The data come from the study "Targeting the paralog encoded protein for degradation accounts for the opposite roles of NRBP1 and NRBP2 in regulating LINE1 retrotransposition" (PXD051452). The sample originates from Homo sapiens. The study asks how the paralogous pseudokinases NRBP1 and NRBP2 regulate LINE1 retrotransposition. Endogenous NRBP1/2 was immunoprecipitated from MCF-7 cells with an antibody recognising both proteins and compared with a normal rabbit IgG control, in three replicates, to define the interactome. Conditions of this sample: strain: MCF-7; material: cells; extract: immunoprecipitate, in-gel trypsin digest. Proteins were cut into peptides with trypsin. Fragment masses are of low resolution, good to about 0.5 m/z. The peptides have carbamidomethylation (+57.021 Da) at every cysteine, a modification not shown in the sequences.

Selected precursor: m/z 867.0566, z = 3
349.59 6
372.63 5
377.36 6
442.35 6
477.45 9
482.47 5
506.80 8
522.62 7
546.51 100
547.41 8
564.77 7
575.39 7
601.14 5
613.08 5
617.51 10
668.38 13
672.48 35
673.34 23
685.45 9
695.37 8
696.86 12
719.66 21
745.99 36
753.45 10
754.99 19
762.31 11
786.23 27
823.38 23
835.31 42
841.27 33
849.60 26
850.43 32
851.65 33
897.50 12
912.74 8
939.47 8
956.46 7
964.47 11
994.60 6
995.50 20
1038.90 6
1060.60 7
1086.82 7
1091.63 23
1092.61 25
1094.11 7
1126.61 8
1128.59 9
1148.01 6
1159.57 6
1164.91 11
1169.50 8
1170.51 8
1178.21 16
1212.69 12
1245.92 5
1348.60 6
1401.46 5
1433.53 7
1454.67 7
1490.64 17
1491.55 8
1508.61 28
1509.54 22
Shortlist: {"EDPSSQEEAHTPEAPPPQPPSSER": "highly likely"}
Monoisotopic mass: 2598.1470 Da
Precursor mass error: +0.4 ppm
Matched intensity: 45%
Protein: SH3 domain-containing protein 21 (SH3D21, A4FU49)
Organism: Homo sapiens
Annotation:
575.39  y5
672.48  y6
897.50  y8
994.60  y9
1091.63  y10
546.51  y10^2
849.60  y16^2
753.45  y21^3
1178.21  y22^2
719.66  b13^2
1508.61  b14
754.99  b14^2
851.65  b16^2
964.47  b18^2
956.46  b9-NH3
1092.61  b10-H2O
1490.64  b14-H2O
1491.55  b14-H2O isotope
1509.54  b14 isotope